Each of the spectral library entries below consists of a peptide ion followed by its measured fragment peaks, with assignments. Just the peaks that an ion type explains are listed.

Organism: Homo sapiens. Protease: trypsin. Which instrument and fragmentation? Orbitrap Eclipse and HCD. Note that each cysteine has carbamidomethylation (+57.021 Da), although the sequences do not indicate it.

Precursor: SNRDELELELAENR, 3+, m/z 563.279
175.119 27.55 <y(1)>
289.161 24.63 <y(2)>
314.172 5.82 <ELA internal>
401.174 6.20 <y(3)-NH3>
418.203 22.37 <y(3)>
489.241 70.77 <y(4)>
713.365 11.17 <y(6)-H2O>
715.332 30.82 <b(6)>
731.369 47.57 <y(6)>
816.381 14.20 <a(7)>
844.374 100.00 <b(7)>
957.459 28.92 <b(8)>
1086.505 35.11 <b(9)>
Est. probability: 99%

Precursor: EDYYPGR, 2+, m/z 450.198
136.075 100.00 <imm. Y>
158.092 4.98 <y(1)-NH3>
175.118 29.20 <y(1)>
217.080 4.64 <a(2)>
232.140 14.05 <y(2)>
245.076 5.52 <b(2)>
319.653 5.06 <y(5)-NH3(2+)>
329.193 31.01 <y(3)>
492.256 11.04 <y(4)>
655.321 8.98 <y(5)>
Est. probability: 98%

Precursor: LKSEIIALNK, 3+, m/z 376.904
129.102 100.00 <y(1)-H2O>
130.086 7.40 <y(1)-NH3>
147.112 14.65 <y(1)>
242.187 11.03 <b(2)>
244.130 13.41 <y(2)-NH3>
261.156 54.54 <y(2)>
330.165 8.53 <SEI internal>
374.236 19.44 <y(3)>
430.267 7.87 <a(4)>
440.250 7.47 <b(4)-H2O>
445.275 59.46 <y(4)>
458.259 21.29 <b(4)>
543.348 8.43 <a(5)>
553.331 8.36 <b(5)-H2O>
558.363 15.42 <y(5)>
571.344 22.31 <b(5)>
Est. probability: 99%